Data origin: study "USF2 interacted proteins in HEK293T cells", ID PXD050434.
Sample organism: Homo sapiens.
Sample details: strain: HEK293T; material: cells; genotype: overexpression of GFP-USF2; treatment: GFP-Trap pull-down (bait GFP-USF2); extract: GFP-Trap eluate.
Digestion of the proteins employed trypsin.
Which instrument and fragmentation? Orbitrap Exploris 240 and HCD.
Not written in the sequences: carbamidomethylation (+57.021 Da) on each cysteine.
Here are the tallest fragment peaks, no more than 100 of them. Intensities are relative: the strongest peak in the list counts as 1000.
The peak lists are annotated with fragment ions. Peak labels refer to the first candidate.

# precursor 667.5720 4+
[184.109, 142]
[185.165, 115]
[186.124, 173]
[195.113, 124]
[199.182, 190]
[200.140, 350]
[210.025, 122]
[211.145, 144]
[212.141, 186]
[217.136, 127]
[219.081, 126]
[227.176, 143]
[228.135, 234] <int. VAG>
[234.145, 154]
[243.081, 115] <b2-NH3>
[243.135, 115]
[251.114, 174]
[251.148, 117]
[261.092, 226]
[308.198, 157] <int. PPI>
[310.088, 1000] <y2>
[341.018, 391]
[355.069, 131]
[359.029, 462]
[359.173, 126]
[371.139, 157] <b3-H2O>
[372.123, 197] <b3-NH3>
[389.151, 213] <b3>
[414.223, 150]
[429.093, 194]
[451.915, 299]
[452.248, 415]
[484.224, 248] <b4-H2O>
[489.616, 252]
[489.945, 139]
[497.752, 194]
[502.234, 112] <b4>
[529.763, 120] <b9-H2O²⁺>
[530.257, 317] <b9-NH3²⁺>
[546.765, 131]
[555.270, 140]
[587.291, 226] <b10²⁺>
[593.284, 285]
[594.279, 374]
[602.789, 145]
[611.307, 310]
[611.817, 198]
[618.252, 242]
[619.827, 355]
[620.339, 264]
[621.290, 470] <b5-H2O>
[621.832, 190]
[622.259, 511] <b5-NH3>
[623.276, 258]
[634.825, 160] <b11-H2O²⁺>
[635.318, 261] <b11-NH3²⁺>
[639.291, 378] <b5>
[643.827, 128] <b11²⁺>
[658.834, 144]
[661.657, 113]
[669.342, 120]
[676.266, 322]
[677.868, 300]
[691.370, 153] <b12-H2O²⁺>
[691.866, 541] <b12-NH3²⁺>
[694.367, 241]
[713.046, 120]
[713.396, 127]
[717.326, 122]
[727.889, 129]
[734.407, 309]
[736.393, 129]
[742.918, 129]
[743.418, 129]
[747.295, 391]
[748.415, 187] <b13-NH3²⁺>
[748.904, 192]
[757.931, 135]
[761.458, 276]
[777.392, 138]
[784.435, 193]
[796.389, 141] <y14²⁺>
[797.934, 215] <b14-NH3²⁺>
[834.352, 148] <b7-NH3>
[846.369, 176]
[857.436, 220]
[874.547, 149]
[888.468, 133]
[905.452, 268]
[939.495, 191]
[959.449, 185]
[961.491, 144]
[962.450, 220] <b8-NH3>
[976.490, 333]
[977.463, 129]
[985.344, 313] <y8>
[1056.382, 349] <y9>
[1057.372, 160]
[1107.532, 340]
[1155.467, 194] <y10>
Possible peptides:
* QMELHPDKPPILLVAGKDDMEMC (fairly confident, 90%)
Modifications: only the fixed ones | Elemental formula: C114H187N29O36S4 | Error: +0.5 ppm | Taxon: Homo sapiens | Neutral mass: 2666.259 Da | Specificity: one end was not made by the enzyme